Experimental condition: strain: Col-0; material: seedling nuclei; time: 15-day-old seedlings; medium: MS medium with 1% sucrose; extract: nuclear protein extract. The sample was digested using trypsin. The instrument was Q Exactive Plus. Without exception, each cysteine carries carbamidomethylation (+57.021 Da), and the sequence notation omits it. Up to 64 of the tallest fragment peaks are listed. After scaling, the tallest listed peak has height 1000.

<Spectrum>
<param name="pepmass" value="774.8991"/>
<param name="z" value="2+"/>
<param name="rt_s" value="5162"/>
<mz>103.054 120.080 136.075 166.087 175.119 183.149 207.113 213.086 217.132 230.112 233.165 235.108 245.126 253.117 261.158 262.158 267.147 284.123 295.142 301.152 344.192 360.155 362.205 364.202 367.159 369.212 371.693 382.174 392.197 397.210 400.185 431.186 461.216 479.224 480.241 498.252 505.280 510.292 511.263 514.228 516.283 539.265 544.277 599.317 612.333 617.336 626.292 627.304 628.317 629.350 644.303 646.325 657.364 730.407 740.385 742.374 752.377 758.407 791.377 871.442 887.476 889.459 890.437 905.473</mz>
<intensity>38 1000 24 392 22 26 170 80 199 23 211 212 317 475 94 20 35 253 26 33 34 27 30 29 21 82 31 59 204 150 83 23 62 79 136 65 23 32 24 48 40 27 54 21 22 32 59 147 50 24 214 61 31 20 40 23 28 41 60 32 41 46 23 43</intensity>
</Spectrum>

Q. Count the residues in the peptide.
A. It has 13 residues.

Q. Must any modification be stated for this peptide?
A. No modifications to list.

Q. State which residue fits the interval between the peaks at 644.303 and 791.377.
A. Here the gap is 147.074, a match for phenylalanine (F) with its residue mass of 147.068.

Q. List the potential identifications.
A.
1) LFPDALTFPFFSF (very likely, 90%)

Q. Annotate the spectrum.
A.
imm. F: 120.080
y1: 166.087
internal-PD: 213.086
internal-FP-CO: 217.132
a2: 233.165
y2-H2O: 235.108
internal-FP: 245.126
y2: 253.117
b2: 261.158
internal-FF-CO: 267.147
internal-PDA: 284.123
internal-FF: 295.142
internal-FPD: 360.155
internal-LTF: 362.205
y3-H2O: 382.174
internal-FPF: 392.197
internal-PDAL: 397.210
y3: 400.185
internal-PDALT: 498.252
a5: 516.283
internal-FPFF: 539.265
b5: 544.277
y5-H2O: 626.292
y5: 644.303
b6: 657.364
a7: 730.407
b7-H2O: 740.385
b7: 758.407
y6: 791.377
b8-H2O: 887.476
b8: 905.473

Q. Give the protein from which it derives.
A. Photosystem I reaction center subunit IX (psaJ, P56769), residues 32 to 44.

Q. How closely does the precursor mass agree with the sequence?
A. The deviation from the calculated m/z of 774.8923 is +8.8 ppm.

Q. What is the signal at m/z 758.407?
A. That's b7 at m/z 758.407, in other words the first 7 residues (LFPDALT), charge 1+.